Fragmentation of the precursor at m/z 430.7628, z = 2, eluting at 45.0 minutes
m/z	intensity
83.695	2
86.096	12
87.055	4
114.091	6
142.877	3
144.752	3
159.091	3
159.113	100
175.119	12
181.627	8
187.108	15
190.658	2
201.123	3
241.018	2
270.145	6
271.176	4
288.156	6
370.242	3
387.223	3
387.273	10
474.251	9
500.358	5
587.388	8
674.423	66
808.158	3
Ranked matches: {"SVSSIVLR": "very high"}
Modified residues: none | Elemental formula: C37H69N11O12 | Calculated mass: 859.5127 Da | Precursor error: -1.9 ppm | Intensity explained: 88% | Bond coverage: 5 of 7 | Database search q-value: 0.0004 | Observed mass: 859.511 Da
Labelled peaks:
| m/z | ion |
|---|---|
| 175.119 | y(1) |
| 387.273 | y(3) |
| 500.358 | y(4) |
| 587.388 | y(5) |
| 674.423 | y(6) |
| 187.108 | b(2) |
| 474.251 | b(5) |
| 271.176 | y(2)-NH3 |
| 370.242 | y(3)-NH3 |
| 159.113 | a(2) |
| 201.123 | int(SI) |
| 270.145 | int(SSI-H2O) |
| 288.156 | int(SSI) |
| 387.223 | int(VSSI) |
| 86.096 | immonium L/I |

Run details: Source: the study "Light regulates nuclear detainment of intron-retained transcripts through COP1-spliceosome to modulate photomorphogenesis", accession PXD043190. The material is from Arabidopsis thaliana. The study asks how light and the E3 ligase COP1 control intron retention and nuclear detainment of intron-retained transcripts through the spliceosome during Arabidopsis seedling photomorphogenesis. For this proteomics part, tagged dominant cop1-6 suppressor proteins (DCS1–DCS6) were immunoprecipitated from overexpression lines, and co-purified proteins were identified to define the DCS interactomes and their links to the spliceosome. Conditions of this sample: genotype: DCS2 overexpression (YFP tag); treatment: immunoprecipitation bait DCS2 (YFP tag). Digestion was done with trypsin. The instrument in this experiment was Orbitrap Fusion; ions were fragmented by HCD.